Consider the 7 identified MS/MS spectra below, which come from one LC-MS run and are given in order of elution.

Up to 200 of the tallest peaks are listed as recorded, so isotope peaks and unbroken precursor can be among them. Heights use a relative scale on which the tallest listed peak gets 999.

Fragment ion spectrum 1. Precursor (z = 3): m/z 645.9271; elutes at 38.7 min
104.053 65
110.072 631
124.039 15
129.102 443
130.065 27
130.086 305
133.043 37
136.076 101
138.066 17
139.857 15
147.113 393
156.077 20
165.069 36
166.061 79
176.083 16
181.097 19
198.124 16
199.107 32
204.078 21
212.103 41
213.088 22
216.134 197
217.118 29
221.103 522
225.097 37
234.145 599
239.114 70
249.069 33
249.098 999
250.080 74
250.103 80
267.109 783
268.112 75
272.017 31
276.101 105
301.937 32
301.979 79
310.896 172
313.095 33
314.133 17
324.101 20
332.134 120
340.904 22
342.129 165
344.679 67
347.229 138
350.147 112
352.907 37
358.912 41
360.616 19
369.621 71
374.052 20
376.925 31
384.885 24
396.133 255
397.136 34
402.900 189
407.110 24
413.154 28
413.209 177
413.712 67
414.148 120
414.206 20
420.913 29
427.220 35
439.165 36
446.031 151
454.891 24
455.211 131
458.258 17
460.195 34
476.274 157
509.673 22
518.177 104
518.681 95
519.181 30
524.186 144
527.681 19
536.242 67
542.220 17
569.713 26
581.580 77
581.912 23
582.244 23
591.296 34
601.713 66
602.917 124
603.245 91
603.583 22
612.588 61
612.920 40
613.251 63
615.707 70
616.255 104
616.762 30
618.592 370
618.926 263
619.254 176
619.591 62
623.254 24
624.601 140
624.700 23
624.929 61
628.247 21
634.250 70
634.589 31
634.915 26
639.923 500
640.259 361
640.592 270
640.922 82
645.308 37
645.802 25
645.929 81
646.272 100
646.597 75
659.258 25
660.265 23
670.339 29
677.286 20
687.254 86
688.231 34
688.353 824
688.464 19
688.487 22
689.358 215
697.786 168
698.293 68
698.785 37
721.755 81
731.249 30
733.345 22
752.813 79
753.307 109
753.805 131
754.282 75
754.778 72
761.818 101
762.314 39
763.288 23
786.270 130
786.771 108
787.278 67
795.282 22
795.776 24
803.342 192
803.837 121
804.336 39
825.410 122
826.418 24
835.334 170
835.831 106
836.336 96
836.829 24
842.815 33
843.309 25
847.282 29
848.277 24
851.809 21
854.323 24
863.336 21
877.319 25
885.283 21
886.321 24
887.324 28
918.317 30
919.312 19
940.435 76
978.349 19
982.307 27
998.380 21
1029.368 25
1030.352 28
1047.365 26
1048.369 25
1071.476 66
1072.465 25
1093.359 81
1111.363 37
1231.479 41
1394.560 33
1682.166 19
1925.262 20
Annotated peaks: 147.113 y1 +K; 234.145 y2 +S; 347.229 y3 +I; 476.274 y4 +E; 591.296 y5 +D; 688.353 y6 +P; 344.679 y6++; 825.410 y7 +H; 413.209 y7++; 940.435 y8 +D; 1071.476 y9 +M; 536.242 y9++; 616.255 y10++ +C(cam); 1394.560 y11 +Y; 697.786 y11++; 761.818 y12++ +Q; 835.334 y13++ +M(ox); 602.917 y14+++ +H; 267.109 b2 +EH; 414.148 b3 +M(ox); 1111.363 b8; 795.282 b12++; 129.102 y1-H2O; 130.086 y1-NH3; 216.134 y2-H2O; 217.118 y2-NH3; 458.258 y4-H2O; 670.339 y6-H2O; 752.813 y12-H2O++; 753.307 y12-NH3++; 249.098 b2-H2O; 350.147 b3-CH4SO; 396.133 b3-H2O; 524.186 b4-H2O; 687.254 b5-H2O; 847.282 b6-H2O; 1047.365 b8-CH4SO; 1093.359 b8-H2O; 615.707 b9-H2O++; 721.755 b11-H2O++; 786.270 b12-H2O++; 842.815 b13-H2O++; 886.321 b14-H2O++; 239.114 a2; 639.923 precursor-H2O+++; 645.929 precursor+++; 213.088 internal PD; 276.101 internal M(ox)Q; 324.101 internal YC(cam); 342.129 internal PDE; 439.165 internal M(ox)QY; 455.211 internal PDEI; 104.053 imm. M; 110.072 imm. H; 133.043 imm. C(cam); 136.076 imm. Y; 250.103 b2-H2O iso1; 268.112 b2 iso1; 397.136 b3-H2O iso1; 413.712 y7++ iso1; 616.762 y10++ iso1; 640.259 precursor-H2O+++ iso1; 640.592 precursor-H2O+++ iso2; 640.922 precursor-H2O+++ iso3; 689.358 y6 iso1; 698.293 y11++ iso1; 753.805 y12-NH3++ iso1; 762.314 y12++ iso1; 786.771 b12-H2O++ iso1; 787.278 b12-H2O++ iso2; 826.418 y7 iso1; 835.831 y13++ iso1; 836.336 y13++ iso2; 1048.369 b8-CH4SO iso1
Best hit: EHM(ox)QYC(cam)MDHPDEISK (near certain, 99%)
Precursor neutral mass: 1934.759 Da

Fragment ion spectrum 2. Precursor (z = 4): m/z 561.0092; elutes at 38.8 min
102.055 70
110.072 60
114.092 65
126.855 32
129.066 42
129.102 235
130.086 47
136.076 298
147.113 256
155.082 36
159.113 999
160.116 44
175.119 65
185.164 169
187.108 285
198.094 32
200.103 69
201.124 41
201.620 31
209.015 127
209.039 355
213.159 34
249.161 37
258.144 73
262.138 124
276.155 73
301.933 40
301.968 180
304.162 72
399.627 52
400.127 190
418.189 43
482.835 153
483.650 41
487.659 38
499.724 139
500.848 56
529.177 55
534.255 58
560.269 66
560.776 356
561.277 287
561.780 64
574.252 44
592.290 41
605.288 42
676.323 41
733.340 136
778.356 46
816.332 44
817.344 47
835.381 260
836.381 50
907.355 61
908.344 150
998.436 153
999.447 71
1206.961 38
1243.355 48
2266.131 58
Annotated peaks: 147.113 y1 +K; 262.138 y2 +D; 592.290 y5 +SKD; 778.356 y7 +GE; 835.381 y8 +G; 418.189 y8++; 998.436 y9 +Y; 499.724 y9++; 187.108 b2 +SV; 129.102 y1-H2O; 130.086 y1-NH3; 159.113 a2; 200.103 internal AQ; 102.055 imm. E; 136.076 imm. Y; 160.116 a2 iso1; 836.381 y8 iso1; 999.447 y9 iso1
Best hit: SVDDKQEEAQIYGGESKDDK (very likely, 90%)
Precursor neutral mass: 2240.008 Da

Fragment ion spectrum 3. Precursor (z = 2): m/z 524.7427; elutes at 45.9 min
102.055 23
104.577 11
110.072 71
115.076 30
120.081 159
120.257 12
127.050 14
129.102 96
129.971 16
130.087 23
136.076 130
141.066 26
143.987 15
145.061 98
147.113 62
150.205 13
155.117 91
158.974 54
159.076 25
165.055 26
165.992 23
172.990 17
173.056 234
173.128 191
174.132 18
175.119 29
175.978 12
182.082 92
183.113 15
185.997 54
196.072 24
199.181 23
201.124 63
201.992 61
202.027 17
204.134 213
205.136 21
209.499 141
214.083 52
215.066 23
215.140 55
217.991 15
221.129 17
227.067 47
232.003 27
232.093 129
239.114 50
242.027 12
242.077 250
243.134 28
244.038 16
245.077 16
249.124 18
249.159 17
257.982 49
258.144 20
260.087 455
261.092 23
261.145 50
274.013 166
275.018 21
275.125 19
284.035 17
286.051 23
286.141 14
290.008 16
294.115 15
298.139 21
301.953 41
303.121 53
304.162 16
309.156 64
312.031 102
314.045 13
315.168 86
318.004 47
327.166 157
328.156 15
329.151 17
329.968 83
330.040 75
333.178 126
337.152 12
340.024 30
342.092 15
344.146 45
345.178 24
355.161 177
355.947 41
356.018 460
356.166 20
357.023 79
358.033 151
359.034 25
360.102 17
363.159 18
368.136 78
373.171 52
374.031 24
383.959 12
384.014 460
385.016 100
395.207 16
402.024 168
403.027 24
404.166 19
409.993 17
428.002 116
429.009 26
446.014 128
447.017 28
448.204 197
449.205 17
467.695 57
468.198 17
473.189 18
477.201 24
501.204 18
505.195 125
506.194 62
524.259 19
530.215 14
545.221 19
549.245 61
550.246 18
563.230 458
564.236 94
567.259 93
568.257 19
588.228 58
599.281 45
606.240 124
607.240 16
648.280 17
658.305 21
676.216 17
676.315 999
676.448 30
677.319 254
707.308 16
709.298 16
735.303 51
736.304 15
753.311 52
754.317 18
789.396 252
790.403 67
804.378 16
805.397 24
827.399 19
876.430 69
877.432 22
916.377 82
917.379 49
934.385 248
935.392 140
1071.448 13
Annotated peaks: 147.113 y1 +K; 204.134 y2 +G; 333.178 y3 +E; 448.204 y4 +D; 563.230 y5 +D; 676.315 y6 +L; 789.396 y7 +I; 395.207 y7++; 876.430 y8 +S; 173.056 b2 +DG; 260.087 b3 +S; 373.171 b4 +I; 129.102 y1-H2O; 130.087 y1-NH3; 315.168 y3-H2O; 545.221 y5-H2O; 658.305 y6-H2O; 242.077 b3-H2O; 355.161 b4-H2O; 145.061 a2; 232.093 a3; 345.178 a4; 173.128 internal SI-CO; 183.113 internal SI-H2O; 201.124 internal SI; 227.067 internal DE-H2O; 245.077 internal DE; 258.144 internal GSI; 342.092 internal DDE-H2O; 344.146 internal LDD; 360.102 internal DDE; 473.189 internal LDDE; 102.055 imm. E; 174.132 internal SI-CO iso1; 205.136 y2 iso1; 261.092 b3 iso1; 356.166 b4-H2O iso1; 449.205 y4 iso1; 564.236 y5 iso1; 677.319 y6 iso1; 790.403 y7 iso1; 877.432 y8 iso1
Best hit: DGSILDDEGK (near certain, 99%)
Precursor neutral mass: 1047.471 Da

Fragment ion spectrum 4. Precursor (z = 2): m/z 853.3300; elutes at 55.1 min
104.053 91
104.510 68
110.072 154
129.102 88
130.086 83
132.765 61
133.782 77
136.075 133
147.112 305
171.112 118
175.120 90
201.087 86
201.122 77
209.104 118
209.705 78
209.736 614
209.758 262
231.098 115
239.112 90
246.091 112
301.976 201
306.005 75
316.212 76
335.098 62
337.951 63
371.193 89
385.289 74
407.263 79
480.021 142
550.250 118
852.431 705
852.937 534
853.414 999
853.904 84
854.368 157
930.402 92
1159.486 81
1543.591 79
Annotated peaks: 147.112 y1 +K; 407.263 y3 +FL; 930.402 y7; 1159.486 y9 +ND; 246.091 b2 +MN; 129.102 y1-H2O; 130.086 y1-NH3; 104.053 imm. M
Best hit: MNGDENDSC(cam)M(ox)EFLK (very likely, 90%)
Precursor neutral mass: 1704.645 Da

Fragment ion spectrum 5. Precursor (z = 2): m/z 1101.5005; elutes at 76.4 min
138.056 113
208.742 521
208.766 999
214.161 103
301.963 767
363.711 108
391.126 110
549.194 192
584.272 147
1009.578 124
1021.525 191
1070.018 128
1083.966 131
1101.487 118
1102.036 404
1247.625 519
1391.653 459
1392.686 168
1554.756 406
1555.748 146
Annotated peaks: 1021.525 y9; 1247.625 y11 +PE; 1391.653 y13 +GS; 1554.756 y14 +Y; 549.194 b5; 584.272 b6-CH4SO; 1555.748 y14 iso1
Best hit: SANM(ox)EVYGSPEPLDLGESYK (very likely, 90%)
Precursor neutral mass: 2200.986 Da

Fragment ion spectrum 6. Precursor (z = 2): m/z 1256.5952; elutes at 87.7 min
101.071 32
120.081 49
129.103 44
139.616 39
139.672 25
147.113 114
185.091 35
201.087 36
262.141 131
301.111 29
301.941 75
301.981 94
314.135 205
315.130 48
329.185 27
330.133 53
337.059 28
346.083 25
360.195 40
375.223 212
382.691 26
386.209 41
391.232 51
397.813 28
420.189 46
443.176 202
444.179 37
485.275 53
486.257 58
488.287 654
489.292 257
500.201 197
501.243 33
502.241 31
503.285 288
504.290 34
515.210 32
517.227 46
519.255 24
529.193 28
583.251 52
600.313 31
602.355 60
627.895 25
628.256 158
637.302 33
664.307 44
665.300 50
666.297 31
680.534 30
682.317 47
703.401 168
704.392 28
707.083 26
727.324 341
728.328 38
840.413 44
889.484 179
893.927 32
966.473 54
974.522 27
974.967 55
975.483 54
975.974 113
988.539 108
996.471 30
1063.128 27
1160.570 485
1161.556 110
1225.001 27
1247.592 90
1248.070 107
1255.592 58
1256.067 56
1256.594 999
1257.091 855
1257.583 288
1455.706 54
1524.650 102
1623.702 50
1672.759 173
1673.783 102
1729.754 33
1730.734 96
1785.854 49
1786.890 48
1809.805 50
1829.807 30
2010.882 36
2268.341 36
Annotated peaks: 147.113 y1 +K; 262.141 y2 +D; 375.223 y3 +L; 503.285 y4 +Q; 602.355 y5 +V; 703.401 y6 +T; 889.484 y7 +W; 988.539 y8 +V; 1455.706 y12; 1672.759 y14 +GC(cam); 1785.854 y15 +I; 185.091 b2 +(ac)-AA; 314.135 b3 +E; 443.176 b4 +E; 500.201 b5 +G; 628.256 b6 +Q; 727.324 b7 +V; 840.413 b8 +I; 1524.650 b14; 1623.702 b15 +V; 1809.805 b16 +W; 129.103 y1-H2O; 485.275 y4-H2O; 486.257 y4-NH3; 1247.592 precursor-H2O++; 1248.070 precursor-NH3++; 1256.594 precursor++; 201.087 internal AE; 315.130 internal EGQ; 329.185 internal TVQ; 330.133 internal AEE; 101.071 imm. Q; 444.179 b4 iso1; 504.290 y4 iso1; 728.328 b7 iso1; 1257.091 precursor++ iso1; 1257.583 precursor++ iso2
Best hit: (ac)-AAEEGQVIGC(cam)HTNDVWTVQLDK (near certain, 99%)
Precursor neutral mass: 2511.176 Da
Probable second peptide in the scan: YSFNAVVTQQDM(ox)DDTYQPPFK, 2+, precursor 1255.57. Ions: 391.232 y3; 488.287 y4; 583.251 b5; 682.317 b6

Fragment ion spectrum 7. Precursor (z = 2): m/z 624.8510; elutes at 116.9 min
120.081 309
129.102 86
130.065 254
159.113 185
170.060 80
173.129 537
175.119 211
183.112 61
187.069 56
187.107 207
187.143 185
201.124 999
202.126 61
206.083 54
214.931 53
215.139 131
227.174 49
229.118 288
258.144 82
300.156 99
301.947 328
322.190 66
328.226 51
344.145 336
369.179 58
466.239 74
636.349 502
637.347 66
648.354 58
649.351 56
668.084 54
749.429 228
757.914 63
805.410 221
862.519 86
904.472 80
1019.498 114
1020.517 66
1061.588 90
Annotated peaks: 175.119 y1 +R; 466.239 y4 +FSG; 636.349 y6 +GL; 749.429 y7 +I; 862.519 y8 +L; 201.124 b2 +SL; 258.144 b3 +G; 183.112 b2-H2O; 369.179 b4-H2O; 173.129 a2; 187.069 internal GE; 227.174 internal LI; 300.156 internal LGE; 120.081 imm. F; 202.126 b2 iso1; 637.347 y6 iso1
Best hit: SLGELIGLFSGR (near certain, 99%)
Precursor neutral mass: 1247.687 Da

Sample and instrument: Sampled organism(s): Arabidopsis thaliana. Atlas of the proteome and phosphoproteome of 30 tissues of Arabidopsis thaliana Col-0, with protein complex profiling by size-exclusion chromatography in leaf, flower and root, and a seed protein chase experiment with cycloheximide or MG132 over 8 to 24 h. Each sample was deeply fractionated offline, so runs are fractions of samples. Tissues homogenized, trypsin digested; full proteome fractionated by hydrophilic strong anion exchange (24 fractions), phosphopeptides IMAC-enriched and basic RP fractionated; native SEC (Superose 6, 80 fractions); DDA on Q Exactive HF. Digestion protease: trypsin. Instrument: Q Exactive HF; fragmentation: HCD.